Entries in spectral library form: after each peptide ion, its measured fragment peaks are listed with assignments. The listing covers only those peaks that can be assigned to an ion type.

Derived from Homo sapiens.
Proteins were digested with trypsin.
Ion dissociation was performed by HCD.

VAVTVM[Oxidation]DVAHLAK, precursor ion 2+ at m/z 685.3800
129.102	7	y1-H2O+
143.118	30	a2+
147.113	7	y1+
157.133	6	internal-LA-CO
171.112	100	b2+
185.128	10	internal-LA
201.123	30	y2-NH3+
218.150	12	y2+
254.149	10	internal-AVT-H2O
270.180	29	b3+
272.160	11	internal-AVT
331.232	13	y3+
353.217	53	b4-H2O+
371.227	28	b4+
468.286	30	y4+
500.269	27	y9++
539.330	28	y5+
550.793	35	y10++
568.322	11	y11-CH4SO++
600.324	29	y11++
627.331	11	y12-NH3++
635.850	10	y12++
638.394	23	y6+
753.420	30	y7+
836.465	58	y8-CH4SO+
900.461	80	y8+
935.529	24	y9-CH4SO+
999.519	39	y9+
1036.571	58	y10-CH4SO+
1100.573	100	y10+
1199.656	11	y11+
ID confidence: 99%

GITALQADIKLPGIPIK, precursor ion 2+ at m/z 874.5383
129.102	32	y1-H2O+
130.086	15	y1-NH3+
143.118	21	a2+
147.113	37	y1+
155.082	10	internal-PG
171.113	17	b2+
173.092	12	internal-TA
183.149	30	internal-LP-CO
185.128	6	internal-AL
187.144	7	internal-IT-CO
197.129	7	internal-IT-H2O
211.144	22	internal-LP
215.139	7	internal-IT
242.150	11	internal-LQ
254.150	32	b3-H2O+
260.197	9	y2+
268.165	11	internal-LPG
272.160	27	b3+
286.177	7	internal-ITA
313.188	6	internal-ALQ
325.187	54	b4-H2O+
343.198	43	b4+
357.250	100	y3+
428.214	5	internal-LQAD
428.287	13	a5+
438.273	8	b5-H2O+
456.283	18	b5+
584.342	6	b6+
624.409	71	y6+
655.382	6	b7+
737.490	20	y7+
770.410	10	b8+
789.490	6	y15++
883.493	9	b9+
978.675	13	y9+
1093.703	16	y10+
1124.672	15	b11+
1164.740	26	y11+
1275.778	9	y12-NH3+
1292.798	17	y12+
1391.829	10	b14+
1405.875	7	y13+
ID confidence: 99%